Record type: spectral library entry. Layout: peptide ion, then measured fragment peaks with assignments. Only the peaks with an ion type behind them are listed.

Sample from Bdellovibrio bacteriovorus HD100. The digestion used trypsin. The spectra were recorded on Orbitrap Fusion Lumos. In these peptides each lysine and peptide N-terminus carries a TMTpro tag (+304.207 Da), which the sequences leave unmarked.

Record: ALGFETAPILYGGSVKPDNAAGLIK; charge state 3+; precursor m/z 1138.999
305.214 250 tag ion
324.228 57 int PIL
348.256 83 a1
376.251 481 b1
451.320 676 y1
489.335 344 b2
546.355 201 b3
564.402 277 y2
665.427 104 a4
677.487 82 y3
693.424 278 b4
734.510 327 y4
794.473 46 a5
805.545 183 y5
818.006 254 y10^2+
822.469 370 b5
867.542 62 y11^2+
876.583 110 y6
923.514 444 b6
968.079 165 y14^2+
976.540 275 b7-H2O
990.624 292 y7
994.551 999 b7
1049.610 111 y15^2+
1107.145 521 b16^2+
1133.326 138 p-NH3^3+
1202.705 823 y9
1204.693 287 b9
1211.224 200 y18^2+
1317.767 166 b10
1341.251 45 b21^2+
1361.789 45 y21^2+
1369.751 46 b22^2+
1480.830 127 b11
1635.007 105 y10
1935.141 63 y14
1936.155 96 y14 M+1
Estimated confidence: 0.99

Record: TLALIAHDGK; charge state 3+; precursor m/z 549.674
305.213 547 tag ion
380.716 219 y4^2+
451.321 999 y1
508.342 215 y2
590.383 349 b3
623.366 262 y3
703.467 562 b4
760.429 153 y4
816.547 199 b5
887.586 191 b6
Estimated confidence: 0.99

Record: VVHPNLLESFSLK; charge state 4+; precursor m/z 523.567
120.080 371 Imm-F
201.123 41 int SL
212.103 88 int PN
228.134 60 int NL
282.705 45 y2^2+
305.214 132 tag ion
320.709 85 b3^2+
325.186 102 int PNL
376.286 52 a1
404.282 222 b1
426.256 446 b5^2+
451.319 999 y1
482.798 547 b6^2+
503.348 149 b2
539.338 224 b7^2+
564.403 214 y2
603.860 299 b8^2+
612.416 74 a3
638.371 385 b9-H2O^2+
640.410 328 b3
647.375 126 b9^2+
651.436 152 y3
755.419 40 b11-H2O^2+
755.922 48 b11-H2O^2+ M+1
Estimated confidence: 0.99

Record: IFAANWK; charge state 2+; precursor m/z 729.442
305.213 463 tag ion
390.303 405 a1
418.297 787 b1
451.319 999 y1
537.372 70 a2
565.365 414 b2
636.402 449 b3
707.439 330 b4
720.926 104 p-NH3^2+
751.440 331 y3
821.482 410 b5
893.510 197 y5
1023.558 35 y6-NH3
1040.582 441 y6
Estimated confidence: 0.95